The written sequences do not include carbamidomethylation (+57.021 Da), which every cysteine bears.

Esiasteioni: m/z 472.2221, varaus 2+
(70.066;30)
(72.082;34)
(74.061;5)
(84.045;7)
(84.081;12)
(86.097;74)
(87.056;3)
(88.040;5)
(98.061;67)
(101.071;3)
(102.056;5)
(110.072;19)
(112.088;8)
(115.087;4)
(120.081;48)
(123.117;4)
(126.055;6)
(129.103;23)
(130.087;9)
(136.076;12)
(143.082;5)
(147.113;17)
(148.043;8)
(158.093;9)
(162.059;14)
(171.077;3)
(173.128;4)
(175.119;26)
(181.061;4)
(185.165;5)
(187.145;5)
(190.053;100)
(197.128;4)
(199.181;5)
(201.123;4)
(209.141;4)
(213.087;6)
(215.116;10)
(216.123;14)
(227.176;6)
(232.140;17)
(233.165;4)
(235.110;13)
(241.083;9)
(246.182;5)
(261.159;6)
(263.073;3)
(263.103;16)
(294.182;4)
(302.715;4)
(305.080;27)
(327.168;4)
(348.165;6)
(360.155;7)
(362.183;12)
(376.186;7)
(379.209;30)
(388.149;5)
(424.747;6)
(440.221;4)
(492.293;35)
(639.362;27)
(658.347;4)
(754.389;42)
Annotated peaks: 175.119 -> y1, 232.140 -> y2, 379.209 -> y3, 492.293 -> y4, 639.362 -> y5, 754.389 -> y6, 190.053 -> b1, 305.080 -> b2, 158.093 -> y1-NH3, 215.116 -> y2-NH3, 362.183 -> y3-NH3, 241.083 -> b2-CH4SO, 388.149 -> b3-CH4SO, 162.059 -> a1, 440.221 -> precursor-CH4SO 2+, 233.165 -> int. FL-CO, 235.110 -> int. DF-CO, 261.159 -> int. FL, 263.103 -> int. DF, 376.186 -> int. DFL, 86.097 -> imm(L/I), 88.040 -> imm(D), 112.088 -> imm(R-NH3), 120.081 -> imm(F)
Proposed peptide: [+42.0106]-M[+15.9949]DFLFGR
Est. probability: 0.99
Close rivals: none
Modified residues: acetylation on the N-terminus and oxidation on M1
Chemical formula: C43H62N10O12S
Theoretical neutral mass: 942.4269 Da
Precursor mass error: +2.9 ppm
Protein match: Charged multivesicular body protein 2a (vps-2, Q9U2F6)
Residues: 1-7
Observed mass: 942.430 Da

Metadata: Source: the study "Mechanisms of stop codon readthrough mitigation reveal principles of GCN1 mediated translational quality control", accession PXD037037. Organisms in this study: Caenorhabditis elegans and Homo sapiens. The digestion used trypsin. Fragmentation by HCD; spectra measured on Q Exactive HF.